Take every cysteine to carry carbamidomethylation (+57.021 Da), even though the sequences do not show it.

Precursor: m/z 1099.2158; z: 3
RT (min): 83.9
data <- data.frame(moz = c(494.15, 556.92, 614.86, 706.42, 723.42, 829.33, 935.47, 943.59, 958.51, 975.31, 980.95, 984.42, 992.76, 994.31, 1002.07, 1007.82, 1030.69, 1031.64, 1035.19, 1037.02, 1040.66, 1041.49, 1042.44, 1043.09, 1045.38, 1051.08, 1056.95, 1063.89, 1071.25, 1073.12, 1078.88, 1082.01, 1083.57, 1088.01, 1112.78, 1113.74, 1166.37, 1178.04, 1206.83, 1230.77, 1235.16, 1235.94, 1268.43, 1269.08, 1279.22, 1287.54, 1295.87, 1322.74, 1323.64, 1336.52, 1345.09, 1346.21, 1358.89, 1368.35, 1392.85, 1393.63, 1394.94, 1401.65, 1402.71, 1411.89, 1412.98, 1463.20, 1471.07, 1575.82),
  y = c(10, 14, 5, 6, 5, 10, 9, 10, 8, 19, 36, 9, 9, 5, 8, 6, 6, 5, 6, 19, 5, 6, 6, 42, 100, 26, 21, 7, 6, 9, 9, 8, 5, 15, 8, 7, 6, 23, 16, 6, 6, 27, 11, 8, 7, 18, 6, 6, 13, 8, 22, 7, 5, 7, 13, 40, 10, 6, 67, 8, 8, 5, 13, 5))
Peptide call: GIWHNDNKSFLVWVNEEDHLRVISMEK (probable)
Modifications: none
Calculated mass: 3294.6244 Da
Precursor mass error: +0.4 ppm
Intensity explained: 24%
Backbone bonds with an ion: 7 of 26
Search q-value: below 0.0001
Protein: Creatine kinase M-type (Ckm, P07310)
Organism: Mus musculus
Observed mass: 3294.626 Da
Stretches of unproven order: G1-W3, H4-D6, N7-K8, S9-L11, V12-D18, L20-R21, V22-K27
Peak labels:
b12-H2O+ 1393.63
y24+++ 980.95
b22++ or y22++ 1345.09
y8+ 975.31
y9++ 556.92
b23-H2O++ or y23-H2O++ 1392.85
y4+ or b4+ 494.15
y16++ 992.76
y8-NH3+ 958.51
y9+ 1112.78
y9+ isotope 1113.74
y19++ 1166.37
b21++ 1295.87
b6+ 723.42
b18-H2O++ 1083.57

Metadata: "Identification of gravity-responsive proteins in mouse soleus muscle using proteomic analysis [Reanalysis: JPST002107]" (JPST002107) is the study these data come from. The sample analysed here came from Mus musculus. Sample details: strain: C57BL/6J; material: soleus muscle; treatment: hypergravity. Proteolytic enzyme: trypsin. Data were collected on LTQ Orbitrap Elite. MS2 resolution: low (0.5 m/z tolerance).